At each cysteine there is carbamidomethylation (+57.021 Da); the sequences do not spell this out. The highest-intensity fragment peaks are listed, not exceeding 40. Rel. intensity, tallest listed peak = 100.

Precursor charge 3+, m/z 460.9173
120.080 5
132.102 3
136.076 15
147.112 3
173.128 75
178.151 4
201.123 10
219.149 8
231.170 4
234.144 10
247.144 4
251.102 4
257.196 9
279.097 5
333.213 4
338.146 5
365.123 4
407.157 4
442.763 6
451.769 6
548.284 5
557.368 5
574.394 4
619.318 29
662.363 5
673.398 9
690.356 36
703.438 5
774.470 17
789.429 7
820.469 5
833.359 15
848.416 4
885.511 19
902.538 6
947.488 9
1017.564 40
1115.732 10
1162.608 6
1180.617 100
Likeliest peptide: SLYDQAEKLVSK, confident
Mods: none; Molecular formula: C61H101N15O21; Monoisotopic mass: 1379.7296 Da; Error: +0.3 ppm; Cleavages seen: 9 of 11; Protein: 26S proteasome non-ATPase regulatory subunit 3 (PSMD3, O43242); Neutral mass: 1379.730 Da
Interpreted peaks:
| m/z | ion |
|---|---|
| 147.112 | y1 |
| 234.144 | y2 |
| 333.213 | y3 |
| 574.394 | y5 |
| 703.438 | y6 |
| 774.470 | y7 |
| 902.538 | y8 |
| 451.769 | y8++ |
| 1017.564 | y9 |
| 1180.617 | y10 |
| 201.123 | b2 |
| 557.368 | y5-NH3 |
| 885.511 | y8-NH3 |
| 442.763 | y8-H2O++ |
| 1162.608 | y10-H2O |
| 173.128 | a2 |
| 251.102 | internal YD-CO |
| 279.097 | internal YD |
| 407.157 | internal YDQ |
| 136.076 | Y immonium |

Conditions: Source species: Homo sapiens. Was there a digestion step? No, the peptides were measured without protease treatment. Which instrument? Orbitrap Fusion Lumos.